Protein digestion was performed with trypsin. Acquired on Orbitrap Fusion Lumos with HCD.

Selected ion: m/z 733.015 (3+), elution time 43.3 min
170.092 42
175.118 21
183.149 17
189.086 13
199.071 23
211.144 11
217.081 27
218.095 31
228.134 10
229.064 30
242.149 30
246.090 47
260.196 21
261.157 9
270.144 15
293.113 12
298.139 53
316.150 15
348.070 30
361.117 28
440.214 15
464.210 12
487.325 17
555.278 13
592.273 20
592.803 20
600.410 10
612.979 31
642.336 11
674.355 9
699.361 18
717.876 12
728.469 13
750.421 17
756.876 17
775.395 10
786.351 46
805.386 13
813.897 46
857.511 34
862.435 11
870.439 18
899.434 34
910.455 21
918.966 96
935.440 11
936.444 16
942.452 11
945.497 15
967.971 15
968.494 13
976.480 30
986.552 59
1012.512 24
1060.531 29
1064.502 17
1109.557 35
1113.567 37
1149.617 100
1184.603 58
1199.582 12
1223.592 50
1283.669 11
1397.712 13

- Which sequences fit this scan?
  NMDPLNDNVATLLH[Carbamidomethyl]QSSDR
Est. probability: 0.90

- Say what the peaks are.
  175.118	y_1
183.149	internal PL-CO
211.144	internal PL
218.095	a_2
228.134	internal LN
229.064	b_2-NH3
246.090	b_2
361.117	b_3
440.214	internal DPLN
464.210	y_4
592.273	y_5
592.803	y_10 2+
612.979	y_16 3+
642.336	y_11 2+
699.361	y_12 2+
756.876	y_13 2+
786.351	y_6
805.386	y_14-NH3 2+
813.897	y_14 2+
870.439	y_15 2+
899.434	y_7
910.455	y_16-NH3 2+
918.966	y_16 2+
967.971	y_17-NH3 2+
976.480	y_17 2+
1012.512	y_8
1113.567	y_9
1184.603	y_10
1283.669	y_11
1397.712	y_12